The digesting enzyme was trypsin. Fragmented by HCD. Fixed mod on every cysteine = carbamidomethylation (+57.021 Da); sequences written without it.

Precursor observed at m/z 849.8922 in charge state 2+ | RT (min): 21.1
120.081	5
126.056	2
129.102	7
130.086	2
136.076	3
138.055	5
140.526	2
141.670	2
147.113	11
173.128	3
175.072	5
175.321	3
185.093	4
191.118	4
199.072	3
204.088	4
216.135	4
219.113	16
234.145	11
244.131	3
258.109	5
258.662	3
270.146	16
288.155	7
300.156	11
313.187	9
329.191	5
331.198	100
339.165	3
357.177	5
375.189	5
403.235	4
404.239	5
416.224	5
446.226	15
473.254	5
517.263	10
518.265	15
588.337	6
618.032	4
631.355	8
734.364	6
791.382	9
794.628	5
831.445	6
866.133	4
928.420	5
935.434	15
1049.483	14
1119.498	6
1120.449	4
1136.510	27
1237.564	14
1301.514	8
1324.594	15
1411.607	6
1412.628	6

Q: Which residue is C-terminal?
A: The residue is arginine (R).

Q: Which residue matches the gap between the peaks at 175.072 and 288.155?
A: The residue matching the gap of 113.083 is leucine or isoleucine (L/I), residue mass 113.084.

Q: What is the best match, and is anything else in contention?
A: SSLSSTSNSGGGGGFSGPR
Confidence in the match: 99%
Lower-ranked matches: none found

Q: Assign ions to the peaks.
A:
1136.510	y13+
270.146	b3-H2O+
935.434	y11+
1324.594	y15+
1049.483	y12+
1237.564	y14+
791.382	y9+
288.155	b3+
1119.498	y13-NH3+
734.364	y8+
1411.607	y16+
175.072	b2+
375.189	b4+
416.224	y4+
329.191	y3+
357.177	b4-H2O+
120.081	imm(F)

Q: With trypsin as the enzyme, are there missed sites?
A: None.

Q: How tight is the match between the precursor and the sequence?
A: Theoretical m/z = 849.8875, thus error = +5.5 ppm.